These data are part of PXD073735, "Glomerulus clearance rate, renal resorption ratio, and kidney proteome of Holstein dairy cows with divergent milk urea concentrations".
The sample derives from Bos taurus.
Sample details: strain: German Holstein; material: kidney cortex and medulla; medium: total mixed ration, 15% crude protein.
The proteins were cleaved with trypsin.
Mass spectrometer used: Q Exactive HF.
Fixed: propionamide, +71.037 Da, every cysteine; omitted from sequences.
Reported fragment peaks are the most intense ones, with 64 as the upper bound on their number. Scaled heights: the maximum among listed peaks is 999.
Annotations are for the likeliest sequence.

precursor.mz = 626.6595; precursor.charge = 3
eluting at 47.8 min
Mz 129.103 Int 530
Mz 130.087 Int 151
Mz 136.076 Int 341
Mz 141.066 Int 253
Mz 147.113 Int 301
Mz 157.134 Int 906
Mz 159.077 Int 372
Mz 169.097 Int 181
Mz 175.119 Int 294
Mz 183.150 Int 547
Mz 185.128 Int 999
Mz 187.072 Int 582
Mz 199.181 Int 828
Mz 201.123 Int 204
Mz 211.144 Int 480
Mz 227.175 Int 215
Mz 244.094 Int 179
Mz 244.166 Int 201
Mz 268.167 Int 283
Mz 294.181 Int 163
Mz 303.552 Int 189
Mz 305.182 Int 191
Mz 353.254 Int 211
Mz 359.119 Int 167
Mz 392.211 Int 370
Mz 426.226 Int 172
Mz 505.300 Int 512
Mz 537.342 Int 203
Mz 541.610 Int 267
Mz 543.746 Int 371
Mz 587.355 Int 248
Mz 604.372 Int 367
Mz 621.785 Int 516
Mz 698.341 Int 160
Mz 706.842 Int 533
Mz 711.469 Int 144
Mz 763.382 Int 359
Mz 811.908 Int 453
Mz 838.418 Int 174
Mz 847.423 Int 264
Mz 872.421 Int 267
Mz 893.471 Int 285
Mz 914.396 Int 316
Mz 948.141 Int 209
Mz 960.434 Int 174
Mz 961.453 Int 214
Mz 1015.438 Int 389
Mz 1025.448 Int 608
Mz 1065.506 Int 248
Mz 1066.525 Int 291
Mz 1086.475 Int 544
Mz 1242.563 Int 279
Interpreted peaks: 157.134: a2, 175.119: y1, 185.128: b2, 268.167: int(PLG), 426.226: y3, 537.342: int(PLGIGV), 541.610: y15^3+, 543.746: y9^2+, 621.785: y11^2+, 706.842: y13^2+, 763.382: y14^2+, 811.908: y15^2+, 838.418: y16-H2O^2+, 847.423: y16^2+, 914.396: y7, 1015.438: y8, 1086.475: y9, 1242.563: y11
Putative peptide: ALAPLGIGVATGEQCHNR
Estimated probability: 99%
Modified residues: only the fixed ones | Share of listed intensity explained: 41% | Cleavages seen: 10 of 17 | Protein match: Mitochondrial enolase superfamily member 1 (ENOSF1, Q2KIA9) | Residues: 293-310 | Protein's organism: Bos taurus | Observed mass: 1876.957 Da | Residues the ladder does not order: A1-L2, G6-I7, G8-V9, G12-C15, H16-N17